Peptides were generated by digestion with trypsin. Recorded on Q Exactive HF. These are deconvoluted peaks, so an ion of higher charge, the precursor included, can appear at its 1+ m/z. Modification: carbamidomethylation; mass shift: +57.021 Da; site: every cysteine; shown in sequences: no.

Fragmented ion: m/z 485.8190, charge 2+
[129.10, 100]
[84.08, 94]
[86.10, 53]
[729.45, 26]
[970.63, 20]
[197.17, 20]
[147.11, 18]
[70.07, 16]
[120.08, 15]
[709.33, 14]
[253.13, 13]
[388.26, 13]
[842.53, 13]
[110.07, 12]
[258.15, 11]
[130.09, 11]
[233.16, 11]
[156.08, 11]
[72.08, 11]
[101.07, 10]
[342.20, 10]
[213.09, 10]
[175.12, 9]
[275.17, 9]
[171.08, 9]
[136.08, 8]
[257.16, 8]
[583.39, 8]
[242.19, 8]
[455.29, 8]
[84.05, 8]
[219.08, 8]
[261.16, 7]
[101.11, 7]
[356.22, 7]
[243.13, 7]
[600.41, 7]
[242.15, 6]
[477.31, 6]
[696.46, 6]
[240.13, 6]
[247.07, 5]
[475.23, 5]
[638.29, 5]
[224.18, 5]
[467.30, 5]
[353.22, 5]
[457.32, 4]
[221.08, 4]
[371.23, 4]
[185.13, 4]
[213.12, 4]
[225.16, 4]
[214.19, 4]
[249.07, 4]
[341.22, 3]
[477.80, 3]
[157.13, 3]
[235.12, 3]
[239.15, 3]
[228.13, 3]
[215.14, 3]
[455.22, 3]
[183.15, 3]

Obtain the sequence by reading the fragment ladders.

Precursor (2+) at m/z 485.8190: neutral mass 969.623 Da.

y ladder, starting at 19.018 for water plus a proton, read from the C-terminus:
y1 147.11: +128.09 = K
y2 275.17: +128.06 = Q
y3 388.26: +113.09 = L/I
y5 600.41: +212.15 = a gap that could be L/I + V
y6 729.45: +129.04 = E
y7 842.53: +113.08 = L/I
From the last y ion up to MH+: 128.10 = K

In the b series, reading runs from the N-terminus and begins at a proton (1.007):
b2 242.19: +241.18 = a gap that could be K + L/I
b3 371.23: +129.04 = E
b5 583.39: +212.16 = a gap that could be L/I + V
b6 696.46: +113.07 = L/I
Delta mass, final b ion to full peptide (MH+ minus water): 256.16 = a gap that could be K + Q

That gives KLE(212.16 Da)LQK; these steps do not settle the rest. L stands for leucine or isoleucine, which have the same mass.

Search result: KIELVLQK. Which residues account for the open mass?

LV weighs 212.152, for the gap of 212.16.
Calculated mass 969.622 Da; observed 969.623 Da.

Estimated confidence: confident, 99%
Ions assigned: y1 (147.11), y2 (275.17), y3 (388.26), y5 (600.41), y6 (729.45), y7 (842.53), b2 (242.19), b3 (371.23), b5 (583.39), b6 (696.46), y1-H2O (129.10), y1-NH3 (130.09), y2-H2O (257.16), y2-NH3 (258.15), y6-H2O^2 (356.22), b2-H2O (224.18), b2-NH3 (225.16), b3-H2O (353.22), a1 (101.11), a2 (214.19), parent-NH3^2 (477.31), parent (970.63), VLQ internal (341.22), ELV internal (342.20), IELV internal (455.29), imm V (72.08), imm E-H2O (84.05), imm K-NH3 (84.08), imm L/I (86.10), imm Q (101.07)